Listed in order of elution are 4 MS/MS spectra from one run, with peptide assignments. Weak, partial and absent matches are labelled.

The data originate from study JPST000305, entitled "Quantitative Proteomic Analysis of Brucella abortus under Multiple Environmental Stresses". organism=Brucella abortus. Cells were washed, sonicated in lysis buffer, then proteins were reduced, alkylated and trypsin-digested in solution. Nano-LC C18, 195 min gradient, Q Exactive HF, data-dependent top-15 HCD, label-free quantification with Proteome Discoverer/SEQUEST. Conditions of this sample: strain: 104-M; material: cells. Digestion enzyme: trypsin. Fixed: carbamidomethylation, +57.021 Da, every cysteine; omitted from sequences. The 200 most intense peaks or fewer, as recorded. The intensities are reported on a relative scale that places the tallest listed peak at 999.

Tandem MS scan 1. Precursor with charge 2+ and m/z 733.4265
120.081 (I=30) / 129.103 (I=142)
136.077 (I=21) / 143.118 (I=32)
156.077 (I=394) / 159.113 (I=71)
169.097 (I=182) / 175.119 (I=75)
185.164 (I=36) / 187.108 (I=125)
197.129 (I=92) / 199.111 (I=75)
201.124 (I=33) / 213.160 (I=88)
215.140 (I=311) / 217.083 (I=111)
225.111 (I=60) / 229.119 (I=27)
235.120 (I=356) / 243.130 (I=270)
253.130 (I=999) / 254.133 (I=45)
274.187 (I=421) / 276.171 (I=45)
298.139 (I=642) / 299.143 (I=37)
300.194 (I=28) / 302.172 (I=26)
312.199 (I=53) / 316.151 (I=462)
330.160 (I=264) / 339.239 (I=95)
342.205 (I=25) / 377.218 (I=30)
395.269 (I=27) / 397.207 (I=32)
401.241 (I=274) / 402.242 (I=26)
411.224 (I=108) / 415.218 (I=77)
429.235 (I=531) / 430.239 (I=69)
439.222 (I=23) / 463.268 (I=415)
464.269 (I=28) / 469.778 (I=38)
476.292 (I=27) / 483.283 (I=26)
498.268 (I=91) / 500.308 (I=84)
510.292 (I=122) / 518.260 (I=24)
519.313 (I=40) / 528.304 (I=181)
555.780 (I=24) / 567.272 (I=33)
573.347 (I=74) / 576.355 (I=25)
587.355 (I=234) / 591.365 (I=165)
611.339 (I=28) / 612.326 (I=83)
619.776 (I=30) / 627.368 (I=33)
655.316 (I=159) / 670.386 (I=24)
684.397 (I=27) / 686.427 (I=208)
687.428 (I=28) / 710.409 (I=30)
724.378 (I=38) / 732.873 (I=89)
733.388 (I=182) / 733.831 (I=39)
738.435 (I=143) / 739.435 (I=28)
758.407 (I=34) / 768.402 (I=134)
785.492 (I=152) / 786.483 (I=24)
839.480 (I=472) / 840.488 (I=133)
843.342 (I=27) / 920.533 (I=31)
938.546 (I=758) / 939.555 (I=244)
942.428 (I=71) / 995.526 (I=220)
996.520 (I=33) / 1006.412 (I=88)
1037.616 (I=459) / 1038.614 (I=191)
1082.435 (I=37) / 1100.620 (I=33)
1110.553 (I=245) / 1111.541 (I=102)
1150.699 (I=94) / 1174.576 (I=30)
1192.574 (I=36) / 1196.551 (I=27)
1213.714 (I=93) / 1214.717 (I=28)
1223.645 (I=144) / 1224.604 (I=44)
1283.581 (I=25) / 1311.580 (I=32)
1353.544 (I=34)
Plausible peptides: unassigned

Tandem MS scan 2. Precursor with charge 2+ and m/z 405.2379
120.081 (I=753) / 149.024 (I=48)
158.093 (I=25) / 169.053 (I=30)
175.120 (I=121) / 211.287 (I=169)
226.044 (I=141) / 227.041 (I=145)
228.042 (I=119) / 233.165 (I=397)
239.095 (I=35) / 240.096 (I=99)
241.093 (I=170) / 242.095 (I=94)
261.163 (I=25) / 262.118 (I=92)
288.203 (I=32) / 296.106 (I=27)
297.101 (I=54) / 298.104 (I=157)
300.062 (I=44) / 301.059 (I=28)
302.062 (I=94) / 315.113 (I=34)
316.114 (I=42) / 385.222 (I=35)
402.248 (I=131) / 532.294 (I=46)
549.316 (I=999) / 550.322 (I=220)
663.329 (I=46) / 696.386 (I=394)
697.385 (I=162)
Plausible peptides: not identified

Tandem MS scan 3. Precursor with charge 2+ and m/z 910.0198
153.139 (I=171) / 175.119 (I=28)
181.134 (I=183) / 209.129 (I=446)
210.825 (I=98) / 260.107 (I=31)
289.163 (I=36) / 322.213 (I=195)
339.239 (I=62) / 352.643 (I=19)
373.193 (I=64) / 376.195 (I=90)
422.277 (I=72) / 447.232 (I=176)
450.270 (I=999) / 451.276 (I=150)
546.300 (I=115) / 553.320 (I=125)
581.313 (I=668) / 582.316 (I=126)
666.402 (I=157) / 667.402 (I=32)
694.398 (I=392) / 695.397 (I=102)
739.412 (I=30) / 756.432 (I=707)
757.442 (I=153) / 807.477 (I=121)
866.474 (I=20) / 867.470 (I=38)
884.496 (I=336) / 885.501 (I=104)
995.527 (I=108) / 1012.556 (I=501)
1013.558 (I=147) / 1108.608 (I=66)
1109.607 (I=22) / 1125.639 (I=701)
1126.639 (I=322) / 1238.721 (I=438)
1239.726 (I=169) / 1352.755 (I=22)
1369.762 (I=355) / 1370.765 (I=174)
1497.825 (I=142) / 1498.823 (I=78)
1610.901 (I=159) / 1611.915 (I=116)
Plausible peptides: unassigned

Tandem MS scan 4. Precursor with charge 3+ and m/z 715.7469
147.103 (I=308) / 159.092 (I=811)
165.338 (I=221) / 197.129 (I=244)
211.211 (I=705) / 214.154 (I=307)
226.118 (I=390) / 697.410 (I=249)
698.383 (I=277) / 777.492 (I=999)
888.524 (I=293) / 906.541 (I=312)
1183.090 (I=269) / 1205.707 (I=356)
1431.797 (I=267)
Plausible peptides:
1. QLVGVFAPQWLEPLAHVLK (0.60)
2. something unlisted (0.40)
Fragment ions: [(159.092, "immonium W"), (214.154, "a2"), (226.118, "internal-PQ"), (697.410, "b7-H2O"), (698.383, "b7-NH3"), (777.492, "y7"), (888.524, "y8-H2O"), (906.541, "y8"), (1205.707, "y10")]